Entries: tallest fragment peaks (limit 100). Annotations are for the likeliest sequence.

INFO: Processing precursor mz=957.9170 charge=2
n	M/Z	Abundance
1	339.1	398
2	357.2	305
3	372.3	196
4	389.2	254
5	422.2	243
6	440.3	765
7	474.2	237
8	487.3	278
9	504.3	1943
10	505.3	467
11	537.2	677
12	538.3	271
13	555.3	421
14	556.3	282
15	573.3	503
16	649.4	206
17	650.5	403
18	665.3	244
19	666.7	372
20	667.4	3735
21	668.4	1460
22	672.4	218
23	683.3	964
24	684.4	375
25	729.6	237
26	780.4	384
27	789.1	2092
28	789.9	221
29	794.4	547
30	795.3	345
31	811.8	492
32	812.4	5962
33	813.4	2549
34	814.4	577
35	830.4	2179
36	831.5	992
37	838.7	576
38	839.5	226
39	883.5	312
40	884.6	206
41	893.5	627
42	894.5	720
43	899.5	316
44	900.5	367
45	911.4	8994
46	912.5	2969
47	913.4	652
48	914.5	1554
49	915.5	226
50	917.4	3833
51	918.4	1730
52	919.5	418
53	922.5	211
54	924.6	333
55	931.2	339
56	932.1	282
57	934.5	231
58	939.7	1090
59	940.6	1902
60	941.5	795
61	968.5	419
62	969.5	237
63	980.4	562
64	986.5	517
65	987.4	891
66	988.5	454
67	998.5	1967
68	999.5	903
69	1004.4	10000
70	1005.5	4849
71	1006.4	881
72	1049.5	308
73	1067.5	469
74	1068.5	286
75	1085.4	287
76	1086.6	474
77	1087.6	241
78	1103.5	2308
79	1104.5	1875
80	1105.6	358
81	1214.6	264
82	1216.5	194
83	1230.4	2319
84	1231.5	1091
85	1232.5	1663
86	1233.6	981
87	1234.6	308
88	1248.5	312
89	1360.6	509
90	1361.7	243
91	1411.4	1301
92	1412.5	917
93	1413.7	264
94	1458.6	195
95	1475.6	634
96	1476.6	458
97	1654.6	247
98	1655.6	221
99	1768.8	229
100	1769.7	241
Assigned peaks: {"b_3": 339.1, "y_3-NH3": 372.3, "y_3": 389.2, "b_4-H2O": 422.2, "b_4": 440.3, "y_4": 504.3, "y_4 13C": 505.3, "b_5-H2O": 537.2, "b_5": 555.3, "y_5-H2O": 649.4, "b_6-H2O": 665.3, "y_5": 667.4, "y_5 13C": 668.4, "b_6": 683.3, "b_6 13C": 684.4, "y_13++": 789.1, "b_7-H2O": 794.4, "b_7": 812.4, "y_6": 830.4, "y_6 13C": 831.5, "a_8": 883.5, "b_8-H2O": 893.5, "y_7-NH3": 900.5, "b_8": 911.4, "b_8 13C": 912.5, "y_7": 917.4, "y_7 13C": 918.4, "b_9-H2O": 980.4, "y_8-H2O": 986.5, "y_8-NH3": 987.4, "y_8-NH3 13C": 988.5, "b_9": 998.5, "b_9 13C": 999.5, "y_8": 1004.4, "y_8 13C": 1005.5, "b_10-H2O": 1067.5, "b_10": 1085.4, "y_9-NH3": 1086.6, "y_9-NH3 13C": 1087.6, "y_9": 1103.5, "y_9 13C": 1104.5, "y_10-H2O": 1214.6, "b_11-H2O": 1230.4, "y_10": 1232.5, "y_10 13C": 1233.6, "b_11": 1248.5, "y_11": 1360.6, "y_11 13C": 1361.7, "y_12-NH3": 1458.6, "y_12": 1475.6, "y_12 13C": 1476.6, "b_14": 1654.6, "b_14 13C": 1655.6, "b_15": 1768.8, "b_15 13C": 1769.7}
Candidate sequences:
1) [Gln->pyro-Glu]-QQVTDQEVSSYYDQNK (secure, 99%)
Formula: C81H119N21O33; Calculated monoisotopic mass: 1913.8279 Da; Precursor error: -4.4 ppm; Matched intensity: 76%; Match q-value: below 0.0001; Observed mass: 1913.819 Da; Residues whose order the peaks leave open: Q1-V3

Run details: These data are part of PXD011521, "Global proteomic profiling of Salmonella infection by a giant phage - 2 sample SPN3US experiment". The proteins had been digested by trypsin. Tandem mass spectra were obtained on LTQ Orbitrap Velos. Fragment tolerance: 0.5 m/z.